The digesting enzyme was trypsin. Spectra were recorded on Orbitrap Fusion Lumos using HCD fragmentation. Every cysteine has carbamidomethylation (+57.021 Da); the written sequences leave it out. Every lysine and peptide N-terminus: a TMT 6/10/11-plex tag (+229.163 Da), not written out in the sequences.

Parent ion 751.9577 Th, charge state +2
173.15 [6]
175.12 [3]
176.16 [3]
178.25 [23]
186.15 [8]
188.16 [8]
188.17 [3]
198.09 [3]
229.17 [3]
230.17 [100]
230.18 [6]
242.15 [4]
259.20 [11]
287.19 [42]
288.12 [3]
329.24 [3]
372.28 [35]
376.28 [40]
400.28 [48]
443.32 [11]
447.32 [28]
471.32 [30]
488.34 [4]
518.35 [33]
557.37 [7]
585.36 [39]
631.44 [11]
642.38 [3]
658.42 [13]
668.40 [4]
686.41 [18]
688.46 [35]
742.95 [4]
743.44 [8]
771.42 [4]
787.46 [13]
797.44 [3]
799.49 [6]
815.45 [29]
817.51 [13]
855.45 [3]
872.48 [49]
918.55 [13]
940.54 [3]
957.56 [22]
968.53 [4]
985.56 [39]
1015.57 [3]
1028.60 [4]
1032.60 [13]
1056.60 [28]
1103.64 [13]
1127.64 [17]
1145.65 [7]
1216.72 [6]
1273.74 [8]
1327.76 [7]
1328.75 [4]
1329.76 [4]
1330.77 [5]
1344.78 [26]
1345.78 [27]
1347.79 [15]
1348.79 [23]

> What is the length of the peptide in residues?
Residues: 11.

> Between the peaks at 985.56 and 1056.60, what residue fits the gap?
Taking the difference yields 71.04, in agreement with alanine (A), residue mass 71.04.

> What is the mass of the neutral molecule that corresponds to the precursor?
It is 1501.901 Da, since (m/z − 1.00728) × 2 gives that value.

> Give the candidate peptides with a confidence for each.
GLANTEGLAAK
Confidence in the match: 99%

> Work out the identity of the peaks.
intact tag at 230.17; b7 at 872.48; b2 at 400.28; b1 at 287.19; y1 at 376.28; b8 at 985.56; b4 at 585.36; y5 at 688.46; a2 at 372.28; y3 at 518.35; b3 at 471.32; b6 at 815.45; b9 at 1056.60; y2 at 447.32; a8 at 957.56; b5 at 686.41; b10 at 1127.64; a5 at 658.42; y8 at 1032.60; y9 at 1103.64; y7 at 918.55; y6 at 817.51; a6 at 787.46; y4 at 631.44; a1 at 259.20; a3 at 443.32; prec-NH3^2+ at 743.44; a4 at 557.37; y6-H2O at 799.49; y10 at 1216.72; prec-H2O^2+ at 742.95; b5-H2O at 668.40; a9 at 1028.60; b8-NH3 at 968.53; internal-GLA at 242.15; b7-NH3 at 855.45; b6-H2O at 797.44; y8-NH3 at 1015.57; internal-TEG at 288.12

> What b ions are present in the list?
b1, b2, b3, b4, b5, b6, b7, b8, b9 and b10.

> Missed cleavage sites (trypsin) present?
None were missed.

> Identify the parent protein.
Uncharacterized protein (Dhaf_3720, B8FRH6), residues 81 to 91.